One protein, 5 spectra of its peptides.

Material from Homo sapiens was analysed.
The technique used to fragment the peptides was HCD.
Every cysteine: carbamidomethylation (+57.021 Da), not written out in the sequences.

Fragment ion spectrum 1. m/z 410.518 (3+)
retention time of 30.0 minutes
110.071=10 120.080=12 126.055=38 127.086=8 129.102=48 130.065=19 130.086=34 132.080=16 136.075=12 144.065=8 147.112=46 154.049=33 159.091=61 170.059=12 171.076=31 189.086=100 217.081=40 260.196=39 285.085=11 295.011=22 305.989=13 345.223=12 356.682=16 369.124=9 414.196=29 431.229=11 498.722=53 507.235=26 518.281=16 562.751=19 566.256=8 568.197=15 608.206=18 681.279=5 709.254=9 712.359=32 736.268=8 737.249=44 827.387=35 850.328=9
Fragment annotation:
147.112  y1+
260.196  y2+
518.281  y4+
712.359  y6+
356.682  y6++
827.387  y7+
414.196  y7++
507.235  y8++
217.081  b2+
129.102  y1-H2O+
130.086  y1-NH3+
498.722  y8-NH3++
562.751  y9-H2O++
189.086  a2+
110.071  H immonium
159.091  W immonium
Sequence: SEWDGHEELK - confident

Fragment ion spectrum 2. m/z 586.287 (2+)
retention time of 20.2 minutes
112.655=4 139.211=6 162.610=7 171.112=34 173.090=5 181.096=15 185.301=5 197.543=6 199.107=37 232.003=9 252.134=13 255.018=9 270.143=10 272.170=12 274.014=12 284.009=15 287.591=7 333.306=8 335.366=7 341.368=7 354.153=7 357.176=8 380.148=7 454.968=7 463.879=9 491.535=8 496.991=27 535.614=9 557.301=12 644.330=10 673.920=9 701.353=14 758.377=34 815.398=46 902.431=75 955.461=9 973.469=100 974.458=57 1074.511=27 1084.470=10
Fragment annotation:
272.170  y2+
557.301  y5+
644.330  y6+
701.353  y7+
758.377  y8+
815.398  y9+
902.431  y10+
973.469  y11+
1074.511  y12+
199.107  b2+
270.143  b3+
357.176  b4+
955.461  y11-H2O+
181.096  b2-H2O+
252.134  b3-H2O+
171.112  a2+
173.090  internal TA
Sequence: PTASGGGSPTSPR - confident

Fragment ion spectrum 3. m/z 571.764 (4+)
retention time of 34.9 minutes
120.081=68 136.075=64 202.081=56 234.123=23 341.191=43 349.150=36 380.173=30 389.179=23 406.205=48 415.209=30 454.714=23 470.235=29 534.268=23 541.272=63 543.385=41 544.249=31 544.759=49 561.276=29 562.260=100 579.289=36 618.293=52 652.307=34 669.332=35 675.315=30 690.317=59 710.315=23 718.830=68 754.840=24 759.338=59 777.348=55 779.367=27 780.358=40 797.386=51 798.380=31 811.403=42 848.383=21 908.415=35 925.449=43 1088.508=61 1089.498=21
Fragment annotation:
341.191  y3+
470.235  y4+
541.272  y5+
669.332  y6+
797.386  y7+
925.449  y8+
1088.508  y9+
544.759  y9++
618.293  y10++
675.315  y11++
718.830  y12++
562.260  b4+
690.317  b5+
777.348  b6+
389.179  b6++
848.383  b7+
652.307  y6-NH3+
780.358  y7-NH3+
908.415  y8-NH3+
454.714  y8-NH3++
710.315  y12-NH3++
415.209  b3-H2O+
544.249  b4-H2O+
759.338  b6-H2O+
380.173  b6-H2O++
534.268  a4+
202.081  internal SN
349.150  internal SNF
561.276  internal RFEQ
120.081  F immonium
136.075  Y immonium
Sequence: ERFEQSASNFYQQQAEGHK - confident

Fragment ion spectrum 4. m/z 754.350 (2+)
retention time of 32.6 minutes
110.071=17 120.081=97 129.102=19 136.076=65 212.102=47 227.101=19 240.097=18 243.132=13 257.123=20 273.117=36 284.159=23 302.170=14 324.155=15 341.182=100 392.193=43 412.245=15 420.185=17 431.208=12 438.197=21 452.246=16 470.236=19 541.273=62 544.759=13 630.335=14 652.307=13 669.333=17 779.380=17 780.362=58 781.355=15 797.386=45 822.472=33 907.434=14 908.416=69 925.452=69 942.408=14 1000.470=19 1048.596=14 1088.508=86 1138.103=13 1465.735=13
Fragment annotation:
470.236  y4+
541.273  y5+
669.333  y6+
797.386  y7+
925.452  y8+
1088.508  y9+
544.759  y9++
273.117  b3+
420.185  b4+
129.102  y1-H2O+
652.307  y6-NH3+
779.380  y7-H2O+
780.362  y7-NH3+
907.434  y8-H2O+
908.416  y8-NH3+
392.193  a4+
257.123  internal QQ
110.071  H immonium
120.081  F immonium
136.076  Y immonium
Sequence: ASNFYQQQAEGHK - confident

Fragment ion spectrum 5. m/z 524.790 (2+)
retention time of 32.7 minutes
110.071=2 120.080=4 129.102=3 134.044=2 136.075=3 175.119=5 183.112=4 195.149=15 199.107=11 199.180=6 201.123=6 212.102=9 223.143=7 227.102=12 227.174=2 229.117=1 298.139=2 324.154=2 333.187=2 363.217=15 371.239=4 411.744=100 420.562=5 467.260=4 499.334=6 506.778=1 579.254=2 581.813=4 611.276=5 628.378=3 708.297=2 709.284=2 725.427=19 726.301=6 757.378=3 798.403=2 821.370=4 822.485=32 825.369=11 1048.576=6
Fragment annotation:
175.119  y1+
371.239  y3+
499.334  y4+
628.378  y5+
725.427  y6+
363.217  y6++
822.485  y7+
411.744  y7++
227.102  b2+
324.154  b3+
467.260  y8-H2O++
757.378  b7-H2O+
199.107  a2+
1048.576  precursor+
Sequence: PEPPEKPVR - confident

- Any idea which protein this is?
  Bridging integrator 2 (BIN2, Q9UBW5).

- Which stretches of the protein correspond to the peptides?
  ERFEQSASNFYQQQAEGHK (41-59), ASNFYQQQAEGHK (47-59), SEWDGHEELK (91-100), PTASGGGSPTSPR (437-449), PEPPEKPVR (469-477).

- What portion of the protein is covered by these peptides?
  The covered part amounts to 51 of 565 residues (9%).